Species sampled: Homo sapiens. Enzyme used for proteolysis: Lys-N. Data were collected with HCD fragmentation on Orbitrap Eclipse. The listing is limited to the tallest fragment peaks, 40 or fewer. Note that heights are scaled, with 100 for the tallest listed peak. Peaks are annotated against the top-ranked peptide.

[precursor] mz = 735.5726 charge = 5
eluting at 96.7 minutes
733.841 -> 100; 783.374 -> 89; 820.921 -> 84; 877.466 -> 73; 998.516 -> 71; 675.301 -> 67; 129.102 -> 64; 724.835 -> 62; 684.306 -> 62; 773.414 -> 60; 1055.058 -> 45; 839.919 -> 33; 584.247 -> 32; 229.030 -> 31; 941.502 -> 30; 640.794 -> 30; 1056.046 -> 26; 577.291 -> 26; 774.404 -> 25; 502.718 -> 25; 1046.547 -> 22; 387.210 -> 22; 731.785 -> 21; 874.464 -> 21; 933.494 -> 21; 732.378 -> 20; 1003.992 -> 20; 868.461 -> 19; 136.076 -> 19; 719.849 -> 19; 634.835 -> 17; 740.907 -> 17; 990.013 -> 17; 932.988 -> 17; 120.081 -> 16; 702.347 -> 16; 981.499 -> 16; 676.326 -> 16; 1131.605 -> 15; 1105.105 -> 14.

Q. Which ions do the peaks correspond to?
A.
577.291 y5
773.414 y7 +PV
387.210 y7++
874.464 y8 +T
1131.605 y10 +EK
634.835 y11++ +H
740.907 y13++ +VL
820.921 y14++ +C[Carbamidomethyl]
877.466 y15++ +L
941.502 y16++ +Q
998.516 y17++ +N
1055.058 y18++ +L
502.718 b8++
584.247 b9++ +Y
640.794 b10++ +L
684.306 b11++ +S
733.841 b12++ +V
783.374 b13++ +V
839.919 b14++ +L
868.461 y15-H2O++
932.988 y16-NH3++
990.013 y17-NH3++
1046.547 y18-NH3++
675.301 b11-H2O++
724.835 b12-H2O++
136.076 immonium Y
933.494 y16-NH3++ isotope

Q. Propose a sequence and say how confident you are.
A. KRM[Oxidation]PC[Carbamidomethyl]AEDYLSVVLNQLC[Carbamidomethyl]VLHEKTPVSDRVT
Confidence: 99%

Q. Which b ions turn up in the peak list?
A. b8, b9, b10, b11, b12, b13 and b14.

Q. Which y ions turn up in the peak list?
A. y5, y7, y8, y10, y11, y13, y14, y15, y16, y17 and y18.

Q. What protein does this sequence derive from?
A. Albumin (ALB, P02768), residues 468 to 498.

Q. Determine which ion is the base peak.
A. For m/z 733.841, the assignment is b12++: the first 12 residues (KRMPCAEDYLSV), charge 2+.